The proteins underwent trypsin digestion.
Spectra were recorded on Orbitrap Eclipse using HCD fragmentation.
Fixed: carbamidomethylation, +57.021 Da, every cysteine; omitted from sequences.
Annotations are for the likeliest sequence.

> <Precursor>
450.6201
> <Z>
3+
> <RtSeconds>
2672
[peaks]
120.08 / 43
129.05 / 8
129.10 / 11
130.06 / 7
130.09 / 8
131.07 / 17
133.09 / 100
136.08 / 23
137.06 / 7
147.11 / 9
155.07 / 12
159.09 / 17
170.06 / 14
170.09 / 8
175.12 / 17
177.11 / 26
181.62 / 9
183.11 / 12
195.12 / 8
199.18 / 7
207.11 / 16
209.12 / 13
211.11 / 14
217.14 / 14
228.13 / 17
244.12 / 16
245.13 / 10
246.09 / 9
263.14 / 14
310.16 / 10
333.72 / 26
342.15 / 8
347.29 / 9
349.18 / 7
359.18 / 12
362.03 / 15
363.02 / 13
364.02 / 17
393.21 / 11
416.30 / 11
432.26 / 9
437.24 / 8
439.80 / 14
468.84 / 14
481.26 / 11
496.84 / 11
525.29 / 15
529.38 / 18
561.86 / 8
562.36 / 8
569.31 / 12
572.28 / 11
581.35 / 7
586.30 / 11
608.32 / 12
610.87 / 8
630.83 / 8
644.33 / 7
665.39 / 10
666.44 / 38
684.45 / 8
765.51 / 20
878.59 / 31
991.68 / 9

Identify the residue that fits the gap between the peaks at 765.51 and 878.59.
The separation is 113.08, consistent with leucine or isoleucine (L/I) at residue mass 113.08.

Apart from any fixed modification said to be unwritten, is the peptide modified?
No, there is none to report.

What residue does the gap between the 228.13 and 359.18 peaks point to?
They sit 131.05 apart, and that matches methionine (M) (residue mass 131.04).

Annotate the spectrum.
175.12: y1
416.30: y3
529.38: y4
666.44: y5
333.72: y5++
765.51: y6
878.59: y7
439.80: y7++
991.68: y8
561.86: y9++
228.13: b2
359.18: b3
211.11: b2-NH3
342.15: b3-NH3
562.36: y9++ iso1

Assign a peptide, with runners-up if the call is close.
LNMILVHILKR (prob. 99%)

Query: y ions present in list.
y1, y3, y4, y5, y6, y7, y8 and y9.